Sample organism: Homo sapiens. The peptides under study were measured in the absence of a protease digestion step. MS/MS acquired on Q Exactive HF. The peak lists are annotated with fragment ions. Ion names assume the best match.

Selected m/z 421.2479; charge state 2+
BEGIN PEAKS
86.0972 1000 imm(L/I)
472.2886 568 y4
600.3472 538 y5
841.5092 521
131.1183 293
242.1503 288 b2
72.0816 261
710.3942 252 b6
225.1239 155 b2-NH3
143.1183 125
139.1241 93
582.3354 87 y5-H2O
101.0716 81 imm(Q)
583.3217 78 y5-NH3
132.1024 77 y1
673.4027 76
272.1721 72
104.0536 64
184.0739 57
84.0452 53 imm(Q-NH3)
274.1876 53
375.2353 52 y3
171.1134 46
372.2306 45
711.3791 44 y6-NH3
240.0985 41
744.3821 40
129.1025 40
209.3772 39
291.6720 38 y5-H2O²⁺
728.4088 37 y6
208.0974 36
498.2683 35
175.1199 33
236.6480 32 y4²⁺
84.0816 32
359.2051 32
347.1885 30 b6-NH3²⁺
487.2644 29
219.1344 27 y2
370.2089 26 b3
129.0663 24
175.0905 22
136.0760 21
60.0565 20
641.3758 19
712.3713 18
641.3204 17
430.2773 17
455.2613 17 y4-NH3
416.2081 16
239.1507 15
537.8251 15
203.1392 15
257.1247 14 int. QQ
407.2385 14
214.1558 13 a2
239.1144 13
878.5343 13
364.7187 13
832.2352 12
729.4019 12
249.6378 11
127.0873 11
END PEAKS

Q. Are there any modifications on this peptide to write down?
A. No reportable modification.

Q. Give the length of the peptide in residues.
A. Its length is 7 residues.

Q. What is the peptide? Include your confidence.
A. LQQPRSL
Certainty: probable

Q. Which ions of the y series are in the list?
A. y1, y2, y3, y4, y5 and y6.

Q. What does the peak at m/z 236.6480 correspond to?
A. The peak at m/z 236.6480 comes from y4²⁺, that is, the last 4 residues (PRSL), charge 2+.

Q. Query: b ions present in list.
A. b2, b3 and b6.

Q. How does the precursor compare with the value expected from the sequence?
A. -0.6 ppm, based on a calculated m/z of 421.2482.